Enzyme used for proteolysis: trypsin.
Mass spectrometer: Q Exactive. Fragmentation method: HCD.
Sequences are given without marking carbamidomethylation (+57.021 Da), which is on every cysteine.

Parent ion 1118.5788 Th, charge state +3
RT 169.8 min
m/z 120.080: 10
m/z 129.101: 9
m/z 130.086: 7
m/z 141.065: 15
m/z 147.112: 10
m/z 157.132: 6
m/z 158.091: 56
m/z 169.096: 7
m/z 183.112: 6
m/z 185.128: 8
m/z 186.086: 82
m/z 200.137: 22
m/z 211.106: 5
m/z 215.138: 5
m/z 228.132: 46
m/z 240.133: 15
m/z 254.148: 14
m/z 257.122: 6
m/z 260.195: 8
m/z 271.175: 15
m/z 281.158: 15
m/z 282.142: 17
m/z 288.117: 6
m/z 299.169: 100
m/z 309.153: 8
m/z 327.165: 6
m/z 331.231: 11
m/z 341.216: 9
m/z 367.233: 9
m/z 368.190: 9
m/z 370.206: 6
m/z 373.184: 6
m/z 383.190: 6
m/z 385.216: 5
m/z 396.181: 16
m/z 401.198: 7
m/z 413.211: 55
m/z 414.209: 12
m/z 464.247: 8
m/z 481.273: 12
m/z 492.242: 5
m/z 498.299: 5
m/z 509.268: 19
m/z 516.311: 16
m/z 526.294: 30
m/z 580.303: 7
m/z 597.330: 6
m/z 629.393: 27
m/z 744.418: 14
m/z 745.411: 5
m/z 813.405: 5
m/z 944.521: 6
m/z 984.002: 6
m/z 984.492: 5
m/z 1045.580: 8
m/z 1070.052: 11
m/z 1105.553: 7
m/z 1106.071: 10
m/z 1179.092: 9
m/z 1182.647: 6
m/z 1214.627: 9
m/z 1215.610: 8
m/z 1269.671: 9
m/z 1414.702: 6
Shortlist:
1) NALNIADTLAFATALNDQNLSHTTVDLGQALK, near certain, 99%
Modified residues: none; Share of listed intensity explained: 80%; Bond coverage: 19 of 31; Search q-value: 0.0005; Neutral mass: 3352.715 Da; Stretches of unproven order: N1-A2, D7-T8, F11-A12, T13-A14, L15-L20, T23-V25, G28-Q29
Fragment assignments: 299.169 is b3, 186.086 is b2, 158.091 is a2, 413.211 is b4, 228.132 is internal LN, 526.294 is b5, 629.393 is y6, 200.137 is internal LN-28, 509.268 is b5-17, 282.142 is b3-17, 516.311 is y5, 396.181 is b4-17, 271.175 is a3, 281.158 is b3-18, 744.418 is y7, 1070.052 is y20^2, 331.231 is y3, 120.080 is imm F, 147.112 is y1, 129.101 is y1-18, 341.216 is internal LNI, 1179.092 is y22^2, 1214.627 is y23^2, 1269.671 is y12, 260.195 is y2, 185.128 is internal AL, 1045.580 is y10, 130.086 is y1-17, 580.303 is b6-17, 401.198 is internal IADT, 257.122 is internal GQA, 288.117 is internal ADT, 370.206 is internal LGQA, 597.330 is b6, 1182.647 is y11, 984.002 is y18^2, 1414.702 is y27^2, 157.132 is internal AL-28, 813.405 is b8, 385.216 is a4, 498.299 is a5, 215.138 is internal TL